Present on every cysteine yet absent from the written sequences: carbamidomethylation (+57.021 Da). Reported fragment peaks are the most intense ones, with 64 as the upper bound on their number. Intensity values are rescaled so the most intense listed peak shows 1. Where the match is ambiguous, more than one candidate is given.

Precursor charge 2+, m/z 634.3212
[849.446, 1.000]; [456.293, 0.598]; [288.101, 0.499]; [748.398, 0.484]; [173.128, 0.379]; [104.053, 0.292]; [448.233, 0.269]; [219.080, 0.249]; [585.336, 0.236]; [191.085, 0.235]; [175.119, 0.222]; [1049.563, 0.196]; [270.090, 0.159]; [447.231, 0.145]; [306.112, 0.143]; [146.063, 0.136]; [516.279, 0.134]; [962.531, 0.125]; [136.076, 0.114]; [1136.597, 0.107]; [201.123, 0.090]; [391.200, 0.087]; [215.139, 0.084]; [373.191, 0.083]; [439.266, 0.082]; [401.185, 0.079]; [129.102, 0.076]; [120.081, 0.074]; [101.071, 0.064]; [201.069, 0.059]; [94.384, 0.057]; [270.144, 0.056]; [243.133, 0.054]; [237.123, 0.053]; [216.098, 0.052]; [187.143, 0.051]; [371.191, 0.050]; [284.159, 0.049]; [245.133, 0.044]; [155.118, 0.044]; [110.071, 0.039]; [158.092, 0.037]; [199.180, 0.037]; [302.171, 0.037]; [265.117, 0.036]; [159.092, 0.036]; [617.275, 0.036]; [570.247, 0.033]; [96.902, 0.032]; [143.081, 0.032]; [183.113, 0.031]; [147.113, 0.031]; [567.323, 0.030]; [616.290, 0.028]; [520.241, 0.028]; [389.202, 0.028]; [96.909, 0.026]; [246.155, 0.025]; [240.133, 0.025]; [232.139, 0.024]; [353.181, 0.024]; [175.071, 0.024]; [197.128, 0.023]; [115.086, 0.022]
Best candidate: MSSITYEPLAR
Match confidence: 0.99
Theoretical neutral mass: 1266.6278 Da
Share of listed intensity explained: 76%
Bond coverage: 9 of 10
Observed mass: 1266.628 Da
Annotation: 104.053 immonium M | 136.076 immonium Y | 158.092 y1-NH3 | 173.128 internal SI-CO | 175.071 internal SS | 175.119 y1 | 183.113 internal SI-H2O | 187.143 internal IT-CO | 191.085 a2 | 197.128 internal IT-H2O | 201.069 b2-H2O | 201.123 internal SI | 215.139 internal IT | 219.080 b2 | 237.123 internal TY-CO | 246.155 y2 | 265.117 internal TY | 284.159 internal SIT-H2O | 288.101 b3-H2O | 302.171 internal SIT | 306.112 b3 | 389.202 internal SSIT | 401.185 b4-H2O | 439.266 y4-NH3 | 456.293 y4 | 516.279 y9-H2O²⁺ | 520.241 b5 | 567.323 y5-H2O | 585.336 y5 | 748.398 y6 | 849.446 y7 | 962.531 y8 | 1049.563 y9 | 1136.597 y10

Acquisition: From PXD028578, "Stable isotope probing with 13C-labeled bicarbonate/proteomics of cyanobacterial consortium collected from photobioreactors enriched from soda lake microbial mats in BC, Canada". Cell pellets lysed in SDT buffer with bead beating and heating; FASP tryptic digestion; nanoLC on 50 cm PepMap C18 column, 260 min gradient, Q Exactive Plus Orbitrap; 13C/12C of peptides by Calis-p. Recorded for this sample: organism: cyanobacterial consortium (Candidatus Phormidium alkaliphilum with heterotrophic bacteria); material: cell pellet; treatment: 13C-bicarbonate (2% 13C); setting: stirred photobioreactor, 16:8 h light:dark. Proteins were digested with trypsin. Spectra were acquired by HCD fragmentation.